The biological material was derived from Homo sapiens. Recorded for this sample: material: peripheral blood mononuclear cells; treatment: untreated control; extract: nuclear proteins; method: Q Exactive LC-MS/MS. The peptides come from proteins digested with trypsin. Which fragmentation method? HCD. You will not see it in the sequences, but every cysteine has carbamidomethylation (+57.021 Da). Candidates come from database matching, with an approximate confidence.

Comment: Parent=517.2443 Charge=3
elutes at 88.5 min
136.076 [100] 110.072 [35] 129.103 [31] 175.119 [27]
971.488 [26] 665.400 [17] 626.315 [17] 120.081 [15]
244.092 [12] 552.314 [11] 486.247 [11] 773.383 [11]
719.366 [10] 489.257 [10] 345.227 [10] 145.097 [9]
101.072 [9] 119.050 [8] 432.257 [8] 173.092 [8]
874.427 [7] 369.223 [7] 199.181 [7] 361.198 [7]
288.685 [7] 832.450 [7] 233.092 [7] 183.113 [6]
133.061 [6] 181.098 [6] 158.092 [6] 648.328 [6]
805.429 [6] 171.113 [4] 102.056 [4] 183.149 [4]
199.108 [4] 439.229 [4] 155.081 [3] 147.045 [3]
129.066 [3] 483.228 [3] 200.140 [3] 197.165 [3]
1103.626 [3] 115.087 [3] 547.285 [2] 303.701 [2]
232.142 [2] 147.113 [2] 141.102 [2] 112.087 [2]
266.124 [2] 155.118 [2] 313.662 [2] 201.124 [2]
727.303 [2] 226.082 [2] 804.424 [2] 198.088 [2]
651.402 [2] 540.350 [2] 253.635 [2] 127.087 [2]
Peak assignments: 101.072 [Q immonium] | 110.072 [H immonium] | 112.087 [R-NH3 immonium] | 120.081 [F immonium] | 136.076 [Y immonium] | 145.097 [AT-CO internal] | 155.081 [AT-H2O internal] | 158.092 [y(1)-NH3] | 171.113 [TP-CO internal] | 173.092 [AT internal] | 175.119 [y(1)] | 181.098 [TP-H2O internal] | 199.108 [TP internal] | 244.092 [N[Deamidated]Q internal] | 266.124 [HQ internal] | 313.662 [y(4)++] | 361.198 [y(2)] | 486.247 [y(7)++] | 489.257 [y(3)] | 626.315 [y(4)] | 773.383 [y(5)] | 874.427 [y(6)] | 971.488 [y(7)]
Possible identities: {"YN[Deamidated]QATPTFHQWR": "likely, 70%", "YNQ[Deamidated]ATPTFHQWR": "long shot, 30%"}
Protein: Ena/VASP-like protein (EVL, Q9UI08); Precursor neutral mass: 1548.711 Da